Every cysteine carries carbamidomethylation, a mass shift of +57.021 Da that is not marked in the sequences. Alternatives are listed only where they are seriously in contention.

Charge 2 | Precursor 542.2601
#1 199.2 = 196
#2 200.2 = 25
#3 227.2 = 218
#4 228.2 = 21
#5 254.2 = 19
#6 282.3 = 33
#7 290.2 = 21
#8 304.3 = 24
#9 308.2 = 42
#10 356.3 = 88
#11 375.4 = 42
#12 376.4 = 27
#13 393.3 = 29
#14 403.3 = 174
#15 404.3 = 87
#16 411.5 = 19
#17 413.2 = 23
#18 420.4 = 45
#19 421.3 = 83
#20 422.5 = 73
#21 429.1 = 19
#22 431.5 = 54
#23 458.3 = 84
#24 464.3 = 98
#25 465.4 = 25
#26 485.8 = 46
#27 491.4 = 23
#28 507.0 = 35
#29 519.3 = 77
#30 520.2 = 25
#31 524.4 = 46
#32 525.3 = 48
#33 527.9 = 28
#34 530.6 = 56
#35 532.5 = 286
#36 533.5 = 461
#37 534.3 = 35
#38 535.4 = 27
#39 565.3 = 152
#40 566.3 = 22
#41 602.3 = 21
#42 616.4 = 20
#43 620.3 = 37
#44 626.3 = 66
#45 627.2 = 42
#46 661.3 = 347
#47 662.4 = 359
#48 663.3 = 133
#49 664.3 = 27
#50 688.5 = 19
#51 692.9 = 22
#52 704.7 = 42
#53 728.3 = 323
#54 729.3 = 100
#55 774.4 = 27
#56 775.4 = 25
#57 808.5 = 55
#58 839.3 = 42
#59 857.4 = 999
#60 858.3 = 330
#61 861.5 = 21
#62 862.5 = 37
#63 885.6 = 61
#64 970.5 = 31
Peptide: IIEYTCER (0.99)
Formula: C46H74N12O16S
Mass error: -0.9 ppm
Precursor neutral mass: 1082.506 Da
Peak assignments:
| m/z | ion |
|---|---|
| 857.4 | y6 |
| 533.5 | precursor-H2O²⁺ |
| 858.3 | y6 isotope |
| 728.3 | y5 |
| 227.2 | b2 |
| 199.2 | a2 |
| 565.3 | y4 |
| 729.3 | y5 isotope |
| 464.3 | y3 |
| 356.3 | b3 |
| 519.3 | b4 |
| 485.8 | y7²⁺ |
| 839.3 | y6-H2O |
| 620.3 | b5 |
| 970.5 | y7 |
| 520.2 | b4 isotope |
| 465.4 | y3 isotope |
| 566.3 | y4 isotope |
| 602.3 | b5-H2O |

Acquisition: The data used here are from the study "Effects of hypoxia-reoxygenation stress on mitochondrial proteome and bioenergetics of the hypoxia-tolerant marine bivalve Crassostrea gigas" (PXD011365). Sample source (organism): Magallana gigas. The sample: material: gill mitochondria; extract: phosphoprotein-enriched mitochondrial proteins. Proteolysis: trypsin. Fragment tolerance: 0.5 m/z.